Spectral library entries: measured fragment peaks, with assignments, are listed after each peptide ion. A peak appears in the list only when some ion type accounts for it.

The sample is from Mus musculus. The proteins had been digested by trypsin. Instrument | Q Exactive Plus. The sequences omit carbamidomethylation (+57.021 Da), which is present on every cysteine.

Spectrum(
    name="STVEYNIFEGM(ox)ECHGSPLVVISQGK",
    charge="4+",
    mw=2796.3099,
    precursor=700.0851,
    mzs=[199.143, 201.123, 204.134, 211.143, 213.160, 216.098, 229.118, 249.123, 270.144, 273.120, 277.118, 278.114, 314.181, 315.166, 332.191, 389.144, 391.197, 399.185, 407.157, 417.198, 419.224, 520.241, 532.310, 580.259, 631.376, 677.281, 694.302, 730.442, 789.380, 790.366, 807.389, 857.911, 940.597],
    intensities=[39, 263, 289, 66, 42, 174, 203, 75, 254, 47, 43, 158, 57, 147, 144, 55, 73, 55, 68, 146, 1000, 48, 796, 71, 686, 78, 50, 293, 49, 77, 205, 52, 51],
    ann=["int. VV", "int. TV", "y2", "int. PL", "int. LV", "int. SQ", "int. VE", "int. FE-CO", "b3-H2O", "int. SQG", "int. FE", "int. YN", "y3-H2O", "y3-NH3", "y3", "int. EYN-H2O", "int. YNI", "b4-H2O", "int. EYN", "b4", "y4", "int. EYNI", "y5", "b5", "y6", "b6-NH3", "b6", "y7", "b7-H2O", "b7-NH3", "b7", "y16^2+", "y9"]
)
Reliability: secure

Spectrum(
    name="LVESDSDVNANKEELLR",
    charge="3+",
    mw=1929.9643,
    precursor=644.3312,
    mzs=[175.119, 185.165, 189.088, 199.071, 199.180, 201.123, 203.066, 213.160, 217.082, 227.176, 229.117, 288.203, 318.092, 401.287, 405.125, 530.335, 543.801, 593.333, 659.370, 694.359, 787.474, 795.392, 850.906, 851.405, 859.912, 901.517, 972.552, 1069.552, 1086.594, 1185.671, 1300.686, 1387.714],
    intensities=[204, 1000, 30, 44, 44, 102, 55, 356, 42, 36, 57, 79, 35, 63, 47, 82, 55, 74, 137, 112, 92, 115, 58, 105, 173, 122, 158, 118, 312, 77, 48, 39],
    ann=["y1", "a2", "int. ES-CO", "int. ES-H2O", "int. LL-CO", "int. VE-CO", "int. SD", "b2", "int. ES", "int. LL", "int. VE", "y2", "int. DSD", "y3", "int. SDSD", "y4", "y9^2+", "y10^2+", "y5", "y12^2+", "y6", "y14^2+", "y15-H2O^2+", "y15-NH3^2+", "y15^2+", "y7", "y8", "y9-NH3", "y9", "y10", "y11", "y12"]
)
Reliability: secure

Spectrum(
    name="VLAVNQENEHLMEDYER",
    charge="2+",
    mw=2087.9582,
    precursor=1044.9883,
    mzs=[171.113, 175.119, 185.165, 213.160, 214.118, 243.110, 284.196, 285.157, 293.115, 304.163, 355.273, 372.154, 381.150, 383.268, 413.218, 467.225, 480.285, 497.309, 582.251, 608.345, 625.371, 711.289, 842.335, 853.869, 938.918, 955.414, 997.500, 1036.473, 1092.480, 1106.554, 1134.542, 1221.516, 1247.650, 1335.565, 1378.683, 1446.599, 1447.611, 1464.606, 1507.722, 1575.659, 1592.660, 1605.731, 1622.767, 1689.708, 1706.703, 1805.800, 1876.835],
    intensities=[41, 227, 384, 884, 46, 128, 1000, 105, 33, 117, 188, 62, 32, 131, 36, 730, 42, 37, 298, 64, 49, 362, 635, 115, 109, 543, 51, 192, 594, 52, 245, 271, 129, 466, 63, 60, 63, 414, 56, 169, 223, 54, 60, 134, 760, 121, 56],
    ann=["int. AV", "y1", "a2", "b2", "int. VN", "int. NQ", "b3", "int. AVN", "int. YE", "y2", "a4", "int. NQE", "int. NEH", "b4", "int. AVNQ", "y3", "b5-NH3", "b5", "y4", "b6-NH3", "b6", "y5", "y6", "y13^2+", "y15^2+", "y7", "b9", "parent-NH3^2+", "y8", "a10", "b10", "y9", "b11", "y10", "b12", "y11-H2O", "y11-H2O isotope", "y11", "b13", "y12-NH3", "y12", "b14-NH3", "b14", "y13-NH3", "y13", "y14", "y15"]
)
Reliability: secure

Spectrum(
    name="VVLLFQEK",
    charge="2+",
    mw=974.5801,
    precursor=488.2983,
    mzs=[72.081, 84.045, 84.081, 86.097, 101.071, 102.055, 120.081, 129.102, 130.086, 147.112, 171.149, 185.165, 199.144, 199.180, 213.160, 227.176, 258.109, 258.145, 276.157, 312.227, 386.204, 387.185, 404.213, 405.177, 518.263, 551.282, 664.366, 777.449],
    intensities=[863, 98, 172, 1000, 61, 107, 719, 171, 77, 141, 687, 22, 363, 208, 16, 100, 38, 55, 39, 38, 62, 64, 60, 47, 22, 240, 167, 304],
    ann=["Imm-V", "Imm-E-H2O", "Imm-K-NH3", "Imm-L/I", "Imm-Q", "Imm-E", "Imm-F", "y1-H2O", "y1-NH3", "y1", "a2", "int. VL-CO", "b2", "int. LL-CO", "int. VL", "int. LL", "int. QE", "y2-H2O", "y2", "b3", "y3-H2O", "y3-NH3", "y3", "int. FQE", "int. LFQE", "y4", "y5", "y6"]
)
Reliability: secure